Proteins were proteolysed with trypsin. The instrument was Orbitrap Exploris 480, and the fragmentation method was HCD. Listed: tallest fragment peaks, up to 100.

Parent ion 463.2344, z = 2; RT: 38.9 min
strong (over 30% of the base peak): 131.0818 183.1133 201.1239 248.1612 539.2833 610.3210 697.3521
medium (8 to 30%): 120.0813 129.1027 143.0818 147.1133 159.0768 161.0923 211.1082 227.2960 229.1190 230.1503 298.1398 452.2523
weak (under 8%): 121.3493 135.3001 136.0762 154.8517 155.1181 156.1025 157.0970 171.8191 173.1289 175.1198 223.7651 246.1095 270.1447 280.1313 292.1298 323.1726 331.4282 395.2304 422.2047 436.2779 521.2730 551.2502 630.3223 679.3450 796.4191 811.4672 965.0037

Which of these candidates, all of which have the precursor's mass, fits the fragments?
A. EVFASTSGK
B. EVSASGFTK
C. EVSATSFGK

B. Count the b and y ions that match: 4 for A, 10 for B and 7 for C.

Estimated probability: 99%
Peak annotations: a2+ (201.1239) | y7+ (697.3521) | y5+ (539.2833) | y2+ (248.1612) | y6+ (610.3210) | internal-SA-CO (131.0818) | internal-SA (159.0768) | b3-H2O+ (298.1398) | b2-H2O+ (211.1082) | y1-H2O+ (129.1027) | y1+ (147.1133) | y4+ (452.2523) | b2+ (229.1190) | immonium F (120.0813) | y2-H2O+ (230.1503) | y7-H2O+ (679.3450) | y3+ (395.2304) | internal-SGF (292.1298) | y8+ (796.4191) | y5-H2O+ (521.2730) | internal-SAS (246.1095) | y5++ (270.1447)